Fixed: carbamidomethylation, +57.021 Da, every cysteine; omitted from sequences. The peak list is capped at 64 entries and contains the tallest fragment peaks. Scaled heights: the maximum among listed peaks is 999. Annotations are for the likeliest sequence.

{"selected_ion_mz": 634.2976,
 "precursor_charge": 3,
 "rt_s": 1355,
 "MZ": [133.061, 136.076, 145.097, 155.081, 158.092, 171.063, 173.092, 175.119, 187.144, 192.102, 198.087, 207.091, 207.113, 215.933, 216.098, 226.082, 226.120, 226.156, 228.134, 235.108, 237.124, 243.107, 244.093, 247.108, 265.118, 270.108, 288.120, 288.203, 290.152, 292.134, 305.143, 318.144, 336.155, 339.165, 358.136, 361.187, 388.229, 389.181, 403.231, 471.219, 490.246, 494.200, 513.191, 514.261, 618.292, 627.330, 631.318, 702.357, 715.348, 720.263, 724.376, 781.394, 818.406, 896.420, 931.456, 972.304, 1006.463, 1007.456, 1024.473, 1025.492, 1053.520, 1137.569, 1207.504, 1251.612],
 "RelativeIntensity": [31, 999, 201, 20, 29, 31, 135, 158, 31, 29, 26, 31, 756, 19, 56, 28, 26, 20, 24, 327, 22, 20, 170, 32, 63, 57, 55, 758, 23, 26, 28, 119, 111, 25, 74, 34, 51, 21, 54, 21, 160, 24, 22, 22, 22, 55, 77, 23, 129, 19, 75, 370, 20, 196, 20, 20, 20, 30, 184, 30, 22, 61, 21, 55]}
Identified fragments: 175.12 -> y1 +R; 288.20 -> y2 +L; 403.23 -> y3 +D; 627.33 -> y5 +HS; 724.38 -> y6 +P; 781.39 -> y7 +G; 896.42 -> y8 +D; 1024.47 -> y9 +Q; 1137.57 -> y10 +L; 1251.61 -> y11 +N; 235.11 -> b2 +AY; 336.16 -> b3 +T; 158.09 -> y1-NH3; 237.12 -> y4-NH3 2+; 1006.46 -> y9-H2O; 1007.46 -> y9-NH3; 318.14 -> b3-H2O; 389.18 -> b4-H2O; 207.11 -> a2; 145.10 -> int. TA-CO; 155.08 -> int. GP; 173.09 -> int. TA; 216.10 -> int. DQ-CO; 228.13 -> int. NL; 243.11 -> int. QN; 244.09 -> int. DQ; 247.11 -> int. YT-H2O; 265.12 -> int. YT; 270.11 -> int. DGP; 288.12 -> int. TAD; 358.14 -> int. DQN; 471.22 -> int. DQNL; 136.08 -> Y immonium
Ranking:
#1 AYTADQNLQDGPHSDLR (high, 99%)
Calculated mass: 1899.8711 Da | Mass error: -0.1 ppm | Share of listed intensity explained: 83% | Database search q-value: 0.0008 | Measured neutral mass: 1899.871 Da | Peptide ends: one end was not made by the enzyme | Stretches of unproven order: A1-Y2, A4-Q6, H13-S14

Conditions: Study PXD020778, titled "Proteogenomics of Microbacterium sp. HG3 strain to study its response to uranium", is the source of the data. Organism of origin: Microbacterium sp. The sample: strain: HG3. The sample was digested using trypsin. Data were collected on Q Exactive HF.